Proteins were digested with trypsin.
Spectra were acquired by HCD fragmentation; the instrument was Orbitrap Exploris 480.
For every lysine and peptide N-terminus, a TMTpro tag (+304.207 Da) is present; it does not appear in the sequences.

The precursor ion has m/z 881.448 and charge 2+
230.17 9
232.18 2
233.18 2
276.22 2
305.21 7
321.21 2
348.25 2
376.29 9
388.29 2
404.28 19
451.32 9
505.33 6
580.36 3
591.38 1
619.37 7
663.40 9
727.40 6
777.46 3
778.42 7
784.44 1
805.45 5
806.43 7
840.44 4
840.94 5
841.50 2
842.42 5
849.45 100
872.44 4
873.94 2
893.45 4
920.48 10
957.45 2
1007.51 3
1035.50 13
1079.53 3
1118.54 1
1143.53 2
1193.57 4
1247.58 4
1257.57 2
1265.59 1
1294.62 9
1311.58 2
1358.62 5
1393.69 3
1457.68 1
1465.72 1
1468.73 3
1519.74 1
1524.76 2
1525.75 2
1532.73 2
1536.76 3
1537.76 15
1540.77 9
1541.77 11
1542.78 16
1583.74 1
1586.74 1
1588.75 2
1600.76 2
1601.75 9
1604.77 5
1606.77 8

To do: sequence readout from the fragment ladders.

The precursor, m/z 881.448 with charge state 2+, has neutral mass 1760.881 Da.

y series, read from the C-terminus, starting from water plus a proton (19.018):
y1 451.32: +432.30 = K(+304.21)
y2 580.36: +129.04 = E
y3 727.40: +147.04 = M(+15.99)
y4 842.42: +115.02 = D
y5 957.45: +115.03 = D
y6 1143.53: +186.08 = W
y7 1257.57: +114.04 = N
y8 1358.62: +101.05 = T
MH+ exceeds the last y ion by 403.27, corresponding to V with the terminal +304.21

For the b series, read from the N-terminus and start from a proton (1.007):
b1 404.28: +403.27 = V with the terminal +304.21
b2 505.33: +101.05 = T
b3 619.37: +114.04 = N
b4 805.45: +186.08 = W
b5 920.48: +115.03 = D
b6 1035.50: +115.02 = D
b8 1311.58: +276.08 = a gap, perhaps E + M(+15.99)
Whole peptide (MH+, less water) minus the last b ion: 432.30 = K(+304.21)

The matched sequence, VTNWDDM(ox)EK, has a theoretical mass of 1760.890 Da.

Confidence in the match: secure
Peaks accounted for: 305.21 [whole tag], 376.29 [a(1)], 404.28 [b(1)], 451.32 [y(1)], 505.33 [b(2)], 580.36 [y(2)], 591.38 [a(3)], 619.37 [b(3)], 663.40 [y(3)-64], 727.40 [y(3)], 777.46 [a(4)], 778.42 [y(4)-64], 805.45 [b(4)], 842.42 [y(4)], 849.45 [precursor-64^2+], 872.44 [precursor-18^2+], 893.45 [y(5)-64], 920.48 [b(5)], 957.45 [y(5)], 1007.51 [a(6)], 1035.50 [b(6)], 1079.53 [y(6)-64], 1118.54 [b(7)-64], 1143.53 [y(6)], 1193.57 [y(7)-64], 1247.58 [b(8)-64], 1257.57 [y(7)], 1294.62 [y(8)-64], 1311.58 [b(8)], 1358.62 [y(8)]